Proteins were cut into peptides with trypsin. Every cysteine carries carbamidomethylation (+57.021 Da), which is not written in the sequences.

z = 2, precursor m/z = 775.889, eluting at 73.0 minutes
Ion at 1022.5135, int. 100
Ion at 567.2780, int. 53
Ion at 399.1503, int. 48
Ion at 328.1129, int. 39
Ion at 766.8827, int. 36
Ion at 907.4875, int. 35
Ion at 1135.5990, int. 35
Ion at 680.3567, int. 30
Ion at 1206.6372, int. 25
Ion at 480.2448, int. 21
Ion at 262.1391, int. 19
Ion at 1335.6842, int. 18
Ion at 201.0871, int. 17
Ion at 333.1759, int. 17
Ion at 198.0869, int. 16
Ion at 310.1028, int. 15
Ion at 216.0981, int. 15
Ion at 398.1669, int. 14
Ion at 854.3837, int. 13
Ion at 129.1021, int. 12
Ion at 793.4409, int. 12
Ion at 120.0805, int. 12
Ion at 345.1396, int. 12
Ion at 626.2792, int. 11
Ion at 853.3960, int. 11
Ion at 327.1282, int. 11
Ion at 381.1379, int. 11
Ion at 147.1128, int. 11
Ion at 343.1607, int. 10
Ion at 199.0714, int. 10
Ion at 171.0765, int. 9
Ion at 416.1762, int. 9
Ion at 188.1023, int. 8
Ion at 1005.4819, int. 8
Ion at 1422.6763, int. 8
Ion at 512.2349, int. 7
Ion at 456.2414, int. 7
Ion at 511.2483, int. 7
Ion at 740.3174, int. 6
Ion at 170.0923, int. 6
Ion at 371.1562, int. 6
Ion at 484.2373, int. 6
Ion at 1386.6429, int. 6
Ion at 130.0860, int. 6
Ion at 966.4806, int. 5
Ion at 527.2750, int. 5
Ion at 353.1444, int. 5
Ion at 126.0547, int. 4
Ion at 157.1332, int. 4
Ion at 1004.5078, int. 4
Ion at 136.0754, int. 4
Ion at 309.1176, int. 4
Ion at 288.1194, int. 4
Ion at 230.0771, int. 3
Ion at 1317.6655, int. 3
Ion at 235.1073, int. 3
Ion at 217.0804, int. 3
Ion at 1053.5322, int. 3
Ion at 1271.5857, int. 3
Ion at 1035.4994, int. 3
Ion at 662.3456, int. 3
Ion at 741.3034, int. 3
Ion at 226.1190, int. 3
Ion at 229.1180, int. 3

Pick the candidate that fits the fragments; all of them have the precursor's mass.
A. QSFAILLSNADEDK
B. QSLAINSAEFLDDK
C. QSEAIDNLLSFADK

QSEAIDNLLSFADK, option C.

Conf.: 99%
Matched peaks:
120.0805: immonium F
129.1021: y1-H2O
130.0860: y1-NH3
147.1128: y1
188.1023: a2
198.0869: b2-H2O
199.0714: b2-NH3
201.0871: int EA
216.0981: b2
217.0804: int SE
229.1180: int ID
230.0771: int DN
235.1073: int SF
262.1391: y2
288.1194: int SEA
327.1282: b3-H2O
328.1129: b3-NH3
333.1759: y3
343.1607: int IDN
345.1396: b3
398.1669: b4-H2O
399.1503: b4-NH3
416.1762: b4
456.2414: int IDNL
480.2448: y4
511.2483: b5-H2O
512.2349: b5-NH3
567.2780: y5
626.2792: b6-H2O
662.3456: y6-H2O
680.3567: y6
740.3174: b7-H2O
741.3034: b7-NH3
766.8827: p-H2O^2+
793.4409: y7
853.3960: b8-H2O
854.3837: b8-NH3
907.4875: y8
966.4806: b9-H2O
1004.5078: y9-H2O
1005.4819: y9-NH3
1022.5135: y9
1135.5990: y10
1206.6372: y11
1317.6655: y12-H2O
1335.6842: y12
1386.6429: b13-H2O